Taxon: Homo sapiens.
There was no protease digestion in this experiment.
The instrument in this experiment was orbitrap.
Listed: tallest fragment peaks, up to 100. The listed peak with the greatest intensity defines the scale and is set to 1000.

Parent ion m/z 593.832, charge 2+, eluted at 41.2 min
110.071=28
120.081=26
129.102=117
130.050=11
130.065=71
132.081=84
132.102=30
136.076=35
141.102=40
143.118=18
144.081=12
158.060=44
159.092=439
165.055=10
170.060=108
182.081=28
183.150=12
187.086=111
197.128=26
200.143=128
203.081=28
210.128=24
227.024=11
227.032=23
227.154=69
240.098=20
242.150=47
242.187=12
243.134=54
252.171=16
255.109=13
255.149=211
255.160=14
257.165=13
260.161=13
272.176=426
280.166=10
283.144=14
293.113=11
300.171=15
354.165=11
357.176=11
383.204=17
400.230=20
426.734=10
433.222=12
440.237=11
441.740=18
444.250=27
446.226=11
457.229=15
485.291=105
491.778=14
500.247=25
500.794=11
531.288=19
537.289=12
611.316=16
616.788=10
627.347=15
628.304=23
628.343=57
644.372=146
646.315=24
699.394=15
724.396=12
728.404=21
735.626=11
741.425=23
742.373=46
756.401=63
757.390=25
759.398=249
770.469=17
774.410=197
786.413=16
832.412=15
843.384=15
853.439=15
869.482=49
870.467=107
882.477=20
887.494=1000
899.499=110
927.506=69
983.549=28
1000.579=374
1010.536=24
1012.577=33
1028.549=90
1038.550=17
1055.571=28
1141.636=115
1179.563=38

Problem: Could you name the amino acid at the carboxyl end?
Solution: Residue: leucine or isoleucine (L/I).

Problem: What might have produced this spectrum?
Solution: WIKDRVEQI 0.99

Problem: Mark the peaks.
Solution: 132.10 = y1; 260.16 = y2; 644.37 = y5; 759.40 = y6; 887.49 = y7; 444.25 = y7++; 1000.58 = y8; 500.79 = y8++; 300.17 = b2; 699.39 = b5; 927.51 = b7; 1055.57 = b8; 242.15 = y2-H2O; 243.13 = y2-NH3; 627.35 = y5-NH3; 742.37 = y6-NH3; 869.48 = y7-H2O; 870.47 = y7-NH3; 983.55 = y8-NH3; 272.18 = a2; 242.19 = int IK; 357.18 = int VEQ; 400.23 = int KDR; 500.25 = int DRVE; 159.09 = imm. W

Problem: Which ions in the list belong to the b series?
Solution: b2, b5, b7 and b8.

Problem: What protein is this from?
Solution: E3 ubiquitin-protein ligase RNF213 (RNF213, Q63HN8), residues 1335 to 1343.

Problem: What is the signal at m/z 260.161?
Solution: m/z 260.161 is identified as y2, representing the last 2 residues (QI), charge 1+.

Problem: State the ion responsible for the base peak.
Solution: The m/z 887.494 peak is y7, meaning the last 7 residues (KDRVEQI), charge 1+.